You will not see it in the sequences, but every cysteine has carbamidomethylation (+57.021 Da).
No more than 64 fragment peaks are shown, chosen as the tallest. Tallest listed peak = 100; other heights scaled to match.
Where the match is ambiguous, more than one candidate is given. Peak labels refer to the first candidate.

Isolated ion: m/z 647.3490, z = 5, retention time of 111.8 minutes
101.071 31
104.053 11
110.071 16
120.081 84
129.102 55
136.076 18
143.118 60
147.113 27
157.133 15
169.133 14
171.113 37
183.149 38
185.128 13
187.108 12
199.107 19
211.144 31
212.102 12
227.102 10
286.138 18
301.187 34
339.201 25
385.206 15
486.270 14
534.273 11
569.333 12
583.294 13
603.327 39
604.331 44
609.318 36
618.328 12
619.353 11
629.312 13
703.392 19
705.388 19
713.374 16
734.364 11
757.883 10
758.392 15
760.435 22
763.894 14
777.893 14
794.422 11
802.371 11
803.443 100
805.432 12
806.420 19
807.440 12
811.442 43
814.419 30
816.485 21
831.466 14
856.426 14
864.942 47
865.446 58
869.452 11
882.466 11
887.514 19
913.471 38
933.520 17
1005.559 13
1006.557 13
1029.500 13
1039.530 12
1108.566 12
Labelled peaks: {"y1": 147.113, "y3": 301.187, "y9": 1039.530, "y13^2": 705.388, "y15^2": 803.443, "y17^2": 933.520, "b2": 171.113, "b3": 286.138, "b4": 385.206, "b9": 882.466, "b10": 1029.500, "b14^2": 757.883, "b15^2": 814.419, "y1-H2O": 129.102, "y2-NH3": 187.108, "y15-H2O^2": 794.422, "b9-NH3": 865.446, "b15-H2O^2": 805.432, "a2": 143.118, "internal PL-CO": 183.149, "internal PL": 211.144, "internal PLQ": 339.201, "internal PLQF": 486.270, "imm Q": 101.071, "imm M": 104.053, "imm H": 110.071, "imm F": 120.081}
Peptide call: AVDVKPGNTM(ox)PLQFIPVGSIIHNVEMKPGK
ID confidence: 0.70
Lower-ranked matches: AVDVKPGNTMPLQYIPVGSIIHNVEMKPGK (confidence 0.20)
The evidence is split between these peptides.

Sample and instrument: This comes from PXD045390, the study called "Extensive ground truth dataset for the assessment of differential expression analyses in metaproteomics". FASP (pure cultures, matrix 1) or S-Trap (matrices 2, 3) lysis and tryptic digestion, C18 desalting; peptides mixed at defined ratios; 1 µg on 75 cm C18 nanoLC, 140 min gradient, Orbitrap Exploris 480 DDA top15. Protein cleavage by trypsin. Setup: Orbitrap Exploris 480, HCD.